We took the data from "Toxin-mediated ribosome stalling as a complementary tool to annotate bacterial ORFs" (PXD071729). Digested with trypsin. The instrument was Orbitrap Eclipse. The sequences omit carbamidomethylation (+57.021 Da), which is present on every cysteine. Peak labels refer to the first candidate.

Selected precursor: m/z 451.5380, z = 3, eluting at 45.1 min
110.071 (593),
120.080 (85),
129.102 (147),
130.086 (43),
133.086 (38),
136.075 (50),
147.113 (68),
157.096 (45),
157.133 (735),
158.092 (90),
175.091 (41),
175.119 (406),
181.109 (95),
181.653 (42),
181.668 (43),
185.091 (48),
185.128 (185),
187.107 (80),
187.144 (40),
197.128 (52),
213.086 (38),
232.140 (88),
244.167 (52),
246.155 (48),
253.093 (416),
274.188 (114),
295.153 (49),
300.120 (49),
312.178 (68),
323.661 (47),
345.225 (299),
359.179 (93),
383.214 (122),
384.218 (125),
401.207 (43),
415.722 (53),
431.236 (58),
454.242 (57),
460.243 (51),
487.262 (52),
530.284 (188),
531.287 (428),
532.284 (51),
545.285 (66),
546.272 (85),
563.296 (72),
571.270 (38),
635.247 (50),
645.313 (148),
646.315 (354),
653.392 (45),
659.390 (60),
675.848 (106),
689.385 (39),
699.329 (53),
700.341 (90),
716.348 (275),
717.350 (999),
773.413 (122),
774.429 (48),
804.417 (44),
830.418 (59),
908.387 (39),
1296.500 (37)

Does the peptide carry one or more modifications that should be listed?
Yes. Modification list: dioxidation on W8.

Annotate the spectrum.
y1: 175.119
y2: 232.140
y3: 345.225
y4: 563.296
y6²⁺: 401.207
b2: 253.093
y1-NH3: 158.092
y4-H2O: 545.285
y4-NH3: 546.272
b6-H2O: 635.247
internal DPS: 300.120
immonium H: 110.071

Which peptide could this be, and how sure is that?
HDPSDTHW[Dioxidation]LGR - 0.90

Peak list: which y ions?
y1, y2, y3, y4 and y6.

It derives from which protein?
Transketolase (tkt, P9WG25), residues 66 to 76.

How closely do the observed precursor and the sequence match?
We calculate m/z 451.5375, so the error is +1.2 ppm.